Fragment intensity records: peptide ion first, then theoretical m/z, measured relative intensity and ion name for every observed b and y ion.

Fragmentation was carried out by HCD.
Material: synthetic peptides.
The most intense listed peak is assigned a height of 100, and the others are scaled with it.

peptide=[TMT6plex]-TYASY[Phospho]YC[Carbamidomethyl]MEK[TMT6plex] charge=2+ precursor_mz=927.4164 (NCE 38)
picco 331.218 int. 79 "b(1)"
picco 376.276 int. 100 "y(1)"
picco 494.281 int. 62 "b(2)"
picco 505.318 int. 35 "y(2)"
picco 565.318 int. 55 "b(3)"
picco 636.359 int. 27 "y(3)"
picco 652.350 int. 32 "b(4)"
picco 796.389 int. 32 "y(4)"
picco 895.380 int. 13 "b(5)"
picco 959.453 int. 29 "y(5)"
picco 1058.443 int. 12 "b(6)"
picco 1202.482 int. 4 "y(6)"
picco 1218.474 int. 5 "b(7)"
picco 1289.515 int. 7 "y(7)"
picco 1360.552 int. 7 "y(8)"
picco 1523.615 int. 4 "y(9)"

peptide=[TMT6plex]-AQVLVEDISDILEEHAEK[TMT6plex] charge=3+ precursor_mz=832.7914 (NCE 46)
picco 301.207 int. 26 "b(1)"
picco 357.211 int. 8 "y(4)++"
picco 376.276 int. 38 "y(1)"
picco 429.266 int. 69 "b(2)"
picco 505.318 int. 36 "y(2)"
picco 528.334 int. 87 "b(3)"
picco 542.795 int. 1 "y(7)++"
picco 576.355 int. 54 "y(3)"
picco 641.418 int. 100 "b(4)"
picco 713.414 int. 18 "y(4)"
picco 740.487 int. 40 "b(5)"
picco 842.457 int. 6 "y(5)"
picco 869.529 int. 17 "b(6)"
picco 971.500 int. 5 "y(6)"
picco 984.556 int. 60 "b(7)"
picco 1084.584 int. 3 "y(7)"
picco 1097.640 int. 4 "b(8)"
picco 1184.672 int. 2 "b(9)"
picco 1197.668 int. 1 "y(8)"
picco 1299.699 int. 11 "b(10)"
picco 1412.783 int. 1 "b(11)"

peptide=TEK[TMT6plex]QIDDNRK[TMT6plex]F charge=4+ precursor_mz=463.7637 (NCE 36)
picco 166.086 int. 16 "y(1)"
picco 231.098 int. 18 "b(2)"
picco 294.681 int. 6 "b(3)++"
picco 397.248 int. 100 "y(4)++"
picco 454.761 int. 39 "y(5)++"
picco 512.275 int. 70 "y(6)++"
picco 523.344 int. 18 "y(2)"
picco 541.319 int. 48 "y(9)+++"
picco 568.817 int. 53 "y(7)++"
picco 584.333 int. 7 "y(10)+++"
picco 588.355 int. 18 "b(3)"
picco 632.846 int. 23 "y(8)++"
picco 716.414 int. 12 "b(4)"